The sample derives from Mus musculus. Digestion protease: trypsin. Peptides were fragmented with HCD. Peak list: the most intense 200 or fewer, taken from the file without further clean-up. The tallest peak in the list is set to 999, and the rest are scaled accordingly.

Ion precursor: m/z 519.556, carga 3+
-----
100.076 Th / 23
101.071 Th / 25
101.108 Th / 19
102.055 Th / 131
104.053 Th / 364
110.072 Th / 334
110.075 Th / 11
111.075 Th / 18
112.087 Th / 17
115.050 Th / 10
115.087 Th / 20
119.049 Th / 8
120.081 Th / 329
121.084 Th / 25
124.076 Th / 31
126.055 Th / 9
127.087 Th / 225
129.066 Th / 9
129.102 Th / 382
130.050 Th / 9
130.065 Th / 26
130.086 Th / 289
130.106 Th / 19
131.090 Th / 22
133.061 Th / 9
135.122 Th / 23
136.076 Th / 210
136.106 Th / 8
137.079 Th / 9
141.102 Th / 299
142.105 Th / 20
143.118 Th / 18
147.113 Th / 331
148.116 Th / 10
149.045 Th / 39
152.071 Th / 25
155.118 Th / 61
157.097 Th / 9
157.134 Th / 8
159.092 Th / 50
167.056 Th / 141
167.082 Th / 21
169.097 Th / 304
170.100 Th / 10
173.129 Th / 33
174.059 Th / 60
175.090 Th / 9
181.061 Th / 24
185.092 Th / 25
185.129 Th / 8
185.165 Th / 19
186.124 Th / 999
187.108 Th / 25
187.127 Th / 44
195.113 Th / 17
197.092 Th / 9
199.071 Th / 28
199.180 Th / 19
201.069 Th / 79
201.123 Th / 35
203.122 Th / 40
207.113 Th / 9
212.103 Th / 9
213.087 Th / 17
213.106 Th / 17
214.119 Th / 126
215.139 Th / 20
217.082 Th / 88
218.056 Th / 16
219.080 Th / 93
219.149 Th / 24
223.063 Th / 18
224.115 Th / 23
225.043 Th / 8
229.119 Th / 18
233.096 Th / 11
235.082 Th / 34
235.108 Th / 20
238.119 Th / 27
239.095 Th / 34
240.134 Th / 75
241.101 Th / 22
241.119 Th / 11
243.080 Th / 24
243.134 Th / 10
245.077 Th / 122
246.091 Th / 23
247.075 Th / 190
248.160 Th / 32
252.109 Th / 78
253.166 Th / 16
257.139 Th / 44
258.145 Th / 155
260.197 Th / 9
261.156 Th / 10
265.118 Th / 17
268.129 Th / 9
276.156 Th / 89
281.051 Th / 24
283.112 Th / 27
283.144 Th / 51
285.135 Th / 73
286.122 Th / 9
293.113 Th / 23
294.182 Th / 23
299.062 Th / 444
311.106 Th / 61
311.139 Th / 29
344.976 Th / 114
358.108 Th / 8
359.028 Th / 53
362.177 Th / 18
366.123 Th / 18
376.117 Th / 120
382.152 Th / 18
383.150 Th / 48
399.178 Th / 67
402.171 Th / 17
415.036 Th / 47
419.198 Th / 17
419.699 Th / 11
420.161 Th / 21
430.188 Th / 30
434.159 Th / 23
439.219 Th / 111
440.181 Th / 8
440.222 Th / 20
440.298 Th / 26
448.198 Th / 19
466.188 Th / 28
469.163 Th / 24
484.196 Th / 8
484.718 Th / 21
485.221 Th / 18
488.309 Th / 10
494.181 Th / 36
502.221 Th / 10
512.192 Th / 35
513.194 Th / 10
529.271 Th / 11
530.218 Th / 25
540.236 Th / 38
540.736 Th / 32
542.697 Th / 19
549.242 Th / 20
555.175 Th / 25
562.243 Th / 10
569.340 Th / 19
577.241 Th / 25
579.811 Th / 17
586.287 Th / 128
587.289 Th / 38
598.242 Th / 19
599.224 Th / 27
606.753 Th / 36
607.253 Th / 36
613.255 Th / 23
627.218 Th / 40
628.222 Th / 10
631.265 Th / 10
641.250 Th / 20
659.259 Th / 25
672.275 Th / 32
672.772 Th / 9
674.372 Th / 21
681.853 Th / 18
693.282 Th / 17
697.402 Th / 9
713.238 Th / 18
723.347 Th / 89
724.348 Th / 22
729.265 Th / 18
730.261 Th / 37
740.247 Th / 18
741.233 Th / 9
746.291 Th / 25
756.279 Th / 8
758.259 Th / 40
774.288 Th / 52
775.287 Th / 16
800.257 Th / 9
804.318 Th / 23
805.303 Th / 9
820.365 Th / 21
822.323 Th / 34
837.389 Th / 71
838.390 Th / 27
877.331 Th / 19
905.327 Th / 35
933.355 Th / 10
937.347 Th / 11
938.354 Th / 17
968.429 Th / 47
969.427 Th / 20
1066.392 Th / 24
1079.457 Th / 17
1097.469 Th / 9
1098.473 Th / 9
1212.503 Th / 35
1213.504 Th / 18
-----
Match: NVMDEMNHFYEK
Assignment confidence: 0.99
Modifications: none
Share of listed intensity explained: 59%
Cleavages seen: 10 of 11
Protein: 2-5A-dependent ribonuclease (Rnasel, Q05921)
Protein positions: 637-648
Taxon: Mus musculus
Order taken from the database: N1-V2
Peak identities:
  147.11 y1
  276.16 y2
  439.22 y3
  586.29 y4
  723.35 y5
  362.18 y5++
  837.39 y6
  419.20 y6++
  968.43 y7
  484.72 y7++
  1097.47 y8
  549.24 y8++
  1212.50 y9
  606.75 y9++
  672.28 y10++
  214.12 b2
  641.25 b10++
  129.10 y1-H2O
  130.09 y1-NH3
  258.15 y2-H2O
  285.14 y4-NH3++
  820.37 y6-NH3
  1079.46 y8-H2O
  540.24 y8-H2O++
  598.24 y9-NH3++
  197.09 b2-NH3
  186.12 a2
  217.08 internal-DE-CO
  219.08 internal-MD-CO
  224.12 internal-NH-CO
  245.08 internal-DE
  246.09 internal-MN
  247.08 internal-MD
  252.11 internal-NH
  265.12 internal-YE-CO
  283.14 internal-FY-CO
  293.11 internal-YE
  311.14 internal-FY
  358.11 internal-MDE-H2O
  376.12 internal-MDE
  383.15 internal-MNH
  399.18 internal-NHF
  440.18 internal-FYE
  448.20 internal-HFY
  512.19 internal-EMNH
  530.22 internal-MNHF
  562.24 internal-NHFY
  577.24 internal-HFYE
  101.11 K immonium
  102.06 E immonium
  104.05 M immonium
  110.07 H immonium
  120.08 F immonium
  136.08 Y immonium
  111.08 H immonium iso1
  121.08 F immonium iso1
  131.09 y1-NH3 iso1
  137.08 Y immonium iso1
  148.12 y1 iso1
  187.13 a2 iso1
  419.70 y6++ iso1
  440.22 y3 iso1
  485.22 y7++ iso1
  513.19 internal-EMNH iso1
  540.74 y8-H2O++ iso1
  587.29 y4 iso1
  607.25 y9++ iso1
  672.77 y10++ iso1
  724.35 y5 iso1
  838.39 y6 iso1
  969.43 y7 iso1
  1098.47 y8 iso1
  1213.50 y9 iso1